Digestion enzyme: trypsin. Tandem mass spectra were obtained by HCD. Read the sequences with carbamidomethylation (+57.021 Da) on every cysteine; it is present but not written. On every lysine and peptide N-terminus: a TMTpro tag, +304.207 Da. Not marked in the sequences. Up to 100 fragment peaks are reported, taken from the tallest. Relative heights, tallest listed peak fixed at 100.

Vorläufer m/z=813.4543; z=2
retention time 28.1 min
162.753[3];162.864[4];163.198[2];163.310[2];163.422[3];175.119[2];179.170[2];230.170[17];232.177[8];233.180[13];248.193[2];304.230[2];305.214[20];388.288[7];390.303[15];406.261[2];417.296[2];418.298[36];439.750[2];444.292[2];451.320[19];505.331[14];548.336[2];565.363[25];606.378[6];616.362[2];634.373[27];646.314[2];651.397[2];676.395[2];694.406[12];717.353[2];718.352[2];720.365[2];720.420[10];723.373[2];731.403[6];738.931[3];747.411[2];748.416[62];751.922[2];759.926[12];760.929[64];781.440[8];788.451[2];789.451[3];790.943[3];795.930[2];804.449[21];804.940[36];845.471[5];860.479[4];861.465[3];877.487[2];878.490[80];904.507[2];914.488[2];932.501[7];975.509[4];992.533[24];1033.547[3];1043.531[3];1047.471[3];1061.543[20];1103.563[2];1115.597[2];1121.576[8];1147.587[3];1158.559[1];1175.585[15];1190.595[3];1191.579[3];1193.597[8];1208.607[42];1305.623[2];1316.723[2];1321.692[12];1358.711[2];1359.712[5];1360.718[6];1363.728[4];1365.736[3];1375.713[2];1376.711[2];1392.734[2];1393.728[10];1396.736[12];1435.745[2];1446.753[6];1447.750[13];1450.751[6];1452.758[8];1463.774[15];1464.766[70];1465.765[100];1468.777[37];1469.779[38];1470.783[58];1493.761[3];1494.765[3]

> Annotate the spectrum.
451.32 (y_1 +K), 565.36 (y_2 +N), 694.41 (y_3 +E), 781.44 (y_4 +S), 878.49 (y_5 +P), 439.75 (y_5++), 992.53 (y_6 +N), 1121.58 (y_7 +E), 1208.61 (y_8 +S), 418.30 (b_1 +L), 505.33 (b_2 +S), 634.37 (b_3 +E), 748.42 (b_4 +N), 845.47 (b_5 +P), 932.50 (b_6 +S), 1061.54 (b_7 +E), 1175.59 (b_8 +N), 548.34 (y_2-NH3), 676.40 (y_3-H2O), 860.48 (y_5-H2O), 861.47 (y_5-NH3), 975.51 (y_6-NH3), 1103.56 (y_7-H2O), 1190.60 (y_8-H2O), 1191.58 (y_8-NH3), 616.36 (b_3-H2O), 914.49 (b_6-H2O), 1043.53 (b_7-H2O), 1158.56 (b_8-NH3), 390.30 (a_1), 606.38 (a_3), 720.42 (a_4), 904.51 (a_6), 1033.55 (a_7), 1147.59 (a_8), 804.45 (parent-H2O++), 804.94 (parent-NH3++), 305.21 (tag ion)

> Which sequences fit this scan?
LSENPSENK [0.99]

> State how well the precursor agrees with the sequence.
The m/z calculates to 813.4531, so the error is +1.4 ppm.

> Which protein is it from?
Vacuolar protein sorting-associated protein 8 homolog (Vps8, Q0P5W1), residues 1317 to 1325.

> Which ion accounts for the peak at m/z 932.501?
The peak at m/z 932.501 belongs to b_6, i.e. the first 6 residues (LSENPS), charge 1+.